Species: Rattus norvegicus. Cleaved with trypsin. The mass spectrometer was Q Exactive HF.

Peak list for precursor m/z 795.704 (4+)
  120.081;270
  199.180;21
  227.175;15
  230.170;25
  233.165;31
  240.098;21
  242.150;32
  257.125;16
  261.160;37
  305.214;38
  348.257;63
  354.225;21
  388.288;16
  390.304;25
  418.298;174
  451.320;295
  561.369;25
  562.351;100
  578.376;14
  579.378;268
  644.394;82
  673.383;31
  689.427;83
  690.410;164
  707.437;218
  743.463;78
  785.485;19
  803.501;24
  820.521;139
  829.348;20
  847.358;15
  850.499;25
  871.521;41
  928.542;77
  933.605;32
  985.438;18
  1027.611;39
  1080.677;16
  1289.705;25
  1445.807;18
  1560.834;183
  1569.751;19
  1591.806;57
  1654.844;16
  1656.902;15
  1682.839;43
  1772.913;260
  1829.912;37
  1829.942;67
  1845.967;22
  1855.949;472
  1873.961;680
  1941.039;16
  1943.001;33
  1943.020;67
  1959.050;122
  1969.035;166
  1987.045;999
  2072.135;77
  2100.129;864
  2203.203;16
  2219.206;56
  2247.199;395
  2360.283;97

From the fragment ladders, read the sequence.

Neutral precursor mass: 3178.787 Da, from m/z 795.704 at charge 4+.

y series, read from the C-terminus, beginning at water plus a proton (19.018):
y1 451.320: +432.302 = K(+304.21)
y2 579.378: +128.058 = Q
y3 707.437: +128.059 = Q
y4 820.521: +113.084 = L/I
y5 933.605: +113.084 = L/I
y6 1080.677: +147.072 = F
From the last y ion up to MH+: 2099.12 = a gap that this step does not resolve

b series, N-terminal end first, starting from the mass of a proton (1.007):
b1 418.298: +417.291 = L/I with the terminal +304.21
b3 644.394: +226.096 = perhaps E + P (order unknown)
b4 743.463: +99.069 = V
b5 871.521: +128.058 = Q
b6 928.542: +57.021 = G
b7 1027.611: +99.069 = V
b9 1289.705: +262.094 = perhaps D + F, or M + M (order unknown)
b10 1445.807: +156.102 = R
b11 1560.834: +115.027 = D
b13 1772.913: +212.079 = perhaps D + P (order unknown)
b14 1873.961: +101.048 = T
b15 1987.045: +113.084 = L/I
b16 2100.129: +113.084 = L/I
b17 2247.199: +147.070 = F
b18 2360.283: +113.084 = L/I

Reading, N- to C-terminus: [TMTpro]-L[gap 226.096]VQGV[gap 262.094]RD[gap 212.079]TLLFLLQQK[TMTpro] (unresolved stretches are given as masses). Read L as L or I.

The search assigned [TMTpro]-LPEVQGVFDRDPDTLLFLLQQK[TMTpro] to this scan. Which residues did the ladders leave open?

226.096: PE, 226.095 by calculation
262.094: FD, 262.095 by calculation
212.079: PD, 212.080 by calculation
The whole peptide comes to 3178.789 Da, against 3178.787 measured.

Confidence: 99%
Marked peaks: b15 at 1987.045; b16 at 2100.129; b14 at 1873.961; b14-H2O at 1855.949; b17 at 2247.199; y1 at 451.320; imm F at 120.081; y2 at 579.378; b13 at 1772.913; y3 at 707.437; b11 at 1560.834; b1 at 418.298; b15-H2O at 1969.035; y3-NH3 at 690.410; y4 at 820.521; a15 at 1959.050; y2-NH3 at 562.351; b18 at 2360.283; y3-H2O at 689.427; b3 at 644.394; b4 at 743.463; b6 at 928.542; a16 at 2072.135; a17 at 2219.206; b5 at 871.521; b7 at 1027.611; whole tag at 305.214; internal-LF at 261.160; y5 at 933.605; internal-LQ at 242.150; internal-LF-CO at 233.165; a1 at 390.304; y2-H2O at 561.369; b9 at 1289.705; y4-NH3 at 803.501; a14 at 1845.967; internal-LL-CO at 199.180; y3++ at 354.225; b10 at 1445.807; y6 at 1080.677; internal-QQ at 257.125; internal-LL at 227.175